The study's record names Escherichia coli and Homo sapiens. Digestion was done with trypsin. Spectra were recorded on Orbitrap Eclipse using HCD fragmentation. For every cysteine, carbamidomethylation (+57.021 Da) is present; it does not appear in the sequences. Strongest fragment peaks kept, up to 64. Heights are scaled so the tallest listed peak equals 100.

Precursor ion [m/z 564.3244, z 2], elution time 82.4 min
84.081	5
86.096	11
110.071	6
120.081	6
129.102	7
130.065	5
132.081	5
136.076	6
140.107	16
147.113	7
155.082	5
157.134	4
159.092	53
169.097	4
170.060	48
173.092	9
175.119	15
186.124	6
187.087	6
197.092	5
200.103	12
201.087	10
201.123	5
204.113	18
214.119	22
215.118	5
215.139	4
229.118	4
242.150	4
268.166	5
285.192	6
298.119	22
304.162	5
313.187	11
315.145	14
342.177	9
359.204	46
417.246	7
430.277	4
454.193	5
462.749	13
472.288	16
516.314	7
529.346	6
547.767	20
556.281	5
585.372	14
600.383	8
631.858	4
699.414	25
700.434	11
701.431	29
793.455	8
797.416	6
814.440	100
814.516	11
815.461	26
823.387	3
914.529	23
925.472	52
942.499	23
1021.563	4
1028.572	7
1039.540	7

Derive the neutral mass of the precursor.
Evaluating 2 × (m/z − 1.00728) gives 1126.634 Da.

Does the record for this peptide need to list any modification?
Yes. Modification list: propionylation on K5.

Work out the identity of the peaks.
y6 815.461 | y7 914.529 | b2 214.119 | y1 175.119 | b3 313.187 | y5 700.434 | Imm-L/I 86.096 | y3 417.246 | y4 516.314 | y8 1028.572 | a2 186.124 | a3 285.192 | b2-NH3 197.092 | y2 304.162

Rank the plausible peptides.
VNVDK[+56.0262]VLER
Chance of being right: 90%

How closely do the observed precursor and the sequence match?
The error is -0.3 ppm relative to the theoretical m/z of 564.3246.

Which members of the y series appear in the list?
y1, y2, y3, y4, y5, y6, y7 and y8.

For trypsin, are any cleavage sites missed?
Count: 0.